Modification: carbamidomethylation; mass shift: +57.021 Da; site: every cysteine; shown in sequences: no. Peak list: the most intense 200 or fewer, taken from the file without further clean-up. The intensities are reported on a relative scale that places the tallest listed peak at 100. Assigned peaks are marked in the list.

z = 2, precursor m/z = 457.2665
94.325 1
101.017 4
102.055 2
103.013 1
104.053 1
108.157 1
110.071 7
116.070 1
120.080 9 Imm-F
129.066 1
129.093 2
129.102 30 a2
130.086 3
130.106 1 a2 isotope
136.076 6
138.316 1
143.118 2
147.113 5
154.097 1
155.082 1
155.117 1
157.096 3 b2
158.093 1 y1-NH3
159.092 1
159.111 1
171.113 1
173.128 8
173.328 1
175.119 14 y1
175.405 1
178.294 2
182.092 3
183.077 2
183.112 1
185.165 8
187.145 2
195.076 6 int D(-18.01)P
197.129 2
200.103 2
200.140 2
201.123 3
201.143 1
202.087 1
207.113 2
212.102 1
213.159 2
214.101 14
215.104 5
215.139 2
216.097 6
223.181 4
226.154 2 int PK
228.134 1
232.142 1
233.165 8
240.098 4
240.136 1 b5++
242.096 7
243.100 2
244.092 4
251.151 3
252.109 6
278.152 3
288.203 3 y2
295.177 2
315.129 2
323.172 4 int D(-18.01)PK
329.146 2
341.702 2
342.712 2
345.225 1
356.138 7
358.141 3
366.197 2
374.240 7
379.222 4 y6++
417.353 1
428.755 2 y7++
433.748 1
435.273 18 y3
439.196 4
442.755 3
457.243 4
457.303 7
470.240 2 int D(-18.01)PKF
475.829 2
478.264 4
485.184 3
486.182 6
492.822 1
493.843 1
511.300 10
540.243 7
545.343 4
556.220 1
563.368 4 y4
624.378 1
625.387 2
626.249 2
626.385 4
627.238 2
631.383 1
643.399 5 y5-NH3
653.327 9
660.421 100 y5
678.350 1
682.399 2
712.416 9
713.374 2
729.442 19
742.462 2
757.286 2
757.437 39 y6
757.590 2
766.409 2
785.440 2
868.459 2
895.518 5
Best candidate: GVD(-18.01)PKFLR
Chance of being right: 90%
Mods: dehydration on D3; Molecular formula: C43H68N12O10; Monoisotopic mass: 912.5181 Da; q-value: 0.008; Observed mass: 912.518 Da; Stretches of unproven order: none

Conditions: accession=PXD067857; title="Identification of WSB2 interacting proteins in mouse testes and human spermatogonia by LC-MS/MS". The study covers Homo sapiens and Mus musculus. Experimental condition: material: testis lysate; treatment: control IgG pull-down. The enzyme used for digestion was trypsin. MS used: Orbitrap Fusion Lumos. Multiply charged fragments may be listed at their singly charged m/z, since the data were charge-deconvoluted.